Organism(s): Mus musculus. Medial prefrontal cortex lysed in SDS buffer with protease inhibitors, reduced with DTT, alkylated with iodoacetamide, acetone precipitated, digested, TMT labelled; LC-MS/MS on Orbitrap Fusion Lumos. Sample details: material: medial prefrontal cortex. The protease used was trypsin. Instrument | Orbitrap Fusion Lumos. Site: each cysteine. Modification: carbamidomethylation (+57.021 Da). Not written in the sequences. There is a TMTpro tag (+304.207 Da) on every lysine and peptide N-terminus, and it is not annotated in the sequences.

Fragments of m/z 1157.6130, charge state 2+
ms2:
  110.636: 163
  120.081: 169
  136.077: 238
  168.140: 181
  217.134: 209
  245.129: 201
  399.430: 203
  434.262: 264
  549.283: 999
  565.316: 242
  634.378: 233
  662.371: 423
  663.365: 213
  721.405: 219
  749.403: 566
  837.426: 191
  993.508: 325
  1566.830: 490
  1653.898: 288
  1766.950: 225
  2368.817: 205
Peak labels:
  565.316 y(4)
  434.262 b(1)
  549.283 b(2)
  662.371 b(3)
  749.403 b(4)
  993.508 b(6)
  634.378 a(3)
  721.405 a(4)
  217.134 internal PF-CO
  245.129 internal PF
  120.081 immonium F
  136.077 immonium Y
Top candidate: EDLSPFIIQMAAEYVQR - 90%
Mods: only the fixed ones | Elemental formula: C98[13C]7H165N23[15N]2O31S | Calculated mass: 2313.2000 Da | Explained intensity: 65% | Bond coverage: 6 of 16 | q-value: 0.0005 | Source protein: Nidogen-1 (Nid1, P10493) | Position in protein: 124-140 | Species: Mus musculus | Neutral mass: 2313.211 Da